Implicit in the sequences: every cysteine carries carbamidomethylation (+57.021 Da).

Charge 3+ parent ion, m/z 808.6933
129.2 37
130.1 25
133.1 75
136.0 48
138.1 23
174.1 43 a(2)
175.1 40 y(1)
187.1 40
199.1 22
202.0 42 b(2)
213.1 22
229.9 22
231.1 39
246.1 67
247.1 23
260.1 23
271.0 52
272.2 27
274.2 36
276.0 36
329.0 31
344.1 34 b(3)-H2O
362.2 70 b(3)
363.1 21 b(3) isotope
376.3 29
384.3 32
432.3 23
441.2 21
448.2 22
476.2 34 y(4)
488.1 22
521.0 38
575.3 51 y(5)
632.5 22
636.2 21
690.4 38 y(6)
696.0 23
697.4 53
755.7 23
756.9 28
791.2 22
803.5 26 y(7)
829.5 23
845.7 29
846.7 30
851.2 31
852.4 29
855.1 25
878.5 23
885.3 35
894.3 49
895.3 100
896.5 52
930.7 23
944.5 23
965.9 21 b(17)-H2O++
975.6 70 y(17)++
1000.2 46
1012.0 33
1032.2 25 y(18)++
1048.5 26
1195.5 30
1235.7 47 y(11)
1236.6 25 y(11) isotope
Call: NSCIVCNM(ox)GHSN(deam)TEIDVTSLR
Confidence: 80%
Other candidates: NSCIVCN(deam)M(ox)GHSNTEIDVTSLR (prob. 10%)
The doubt is over which residue is modified.

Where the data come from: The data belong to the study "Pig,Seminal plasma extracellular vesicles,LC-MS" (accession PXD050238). The sample is from Sus scrofa domesticus. The sample: strain: Yorkshire; material: seminal plasma extracellular vesicles; extract: ultracentrifugation-isolated vesicles, urea lysis, FASP trypsin digest. Digestion protease: trypsin. Which instrument and fragmentation? Orbitrap Fusion and HCD. Low-resolution MS/MS; allow 0.5 m/z on fragment masses.